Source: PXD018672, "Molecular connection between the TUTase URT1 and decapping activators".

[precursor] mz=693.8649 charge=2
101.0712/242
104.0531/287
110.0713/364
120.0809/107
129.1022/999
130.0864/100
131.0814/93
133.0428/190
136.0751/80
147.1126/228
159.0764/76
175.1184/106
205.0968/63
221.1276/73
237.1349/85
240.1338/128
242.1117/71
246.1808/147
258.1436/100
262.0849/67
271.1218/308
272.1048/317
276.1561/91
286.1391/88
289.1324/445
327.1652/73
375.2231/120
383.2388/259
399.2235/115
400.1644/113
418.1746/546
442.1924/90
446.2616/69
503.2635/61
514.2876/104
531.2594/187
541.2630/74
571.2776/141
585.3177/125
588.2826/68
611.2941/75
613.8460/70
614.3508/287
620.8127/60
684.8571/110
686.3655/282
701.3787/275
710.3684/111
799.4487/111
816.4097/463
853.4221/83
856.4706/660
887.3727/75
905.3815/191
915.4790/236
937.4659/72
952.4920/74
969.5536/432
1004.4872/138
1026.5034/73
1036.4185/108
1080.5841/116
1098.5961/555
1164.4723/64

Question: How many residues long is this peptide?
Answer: It has 12 residues.

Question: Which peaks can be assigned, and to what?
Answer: y1 147.1126, y2 246.1808, y3 383.2388, y5 585.3177, y6 686.3655, y7 799.4487, y8 856.4706, y9 969.5536, y10 1098.5961, y11^2+ 613.8460, b2 289.1324, b3 418.1746, b4 531.2594, b5 588.2826, b9 1004.4872, b10^2+ 571.2776, b11^2+ 620.8127, y1-H2O 129.1022, y1-NH3 130.0864, y10-H2O 1080.5841, b2-H2O 271.1218, b2-NH3 272.1048, b3-H2O 400.1644, a1 133.0428, a4 503.2635, p-H2O^2+ 684.8571, HV internal 237.1349, KE-H2O internal 240.1338, KE internal 258.1436, imm M 104.0531, imm H 110.0713

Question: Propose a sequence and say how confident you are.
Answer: C[Carbamidomethyl]KELGITAMHVK
Conf.: 0.99
Could also be: nothing close

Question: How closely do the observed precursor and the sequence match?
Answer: By calculation the m/z is 693.8652, which means an error of -0.5 ppm.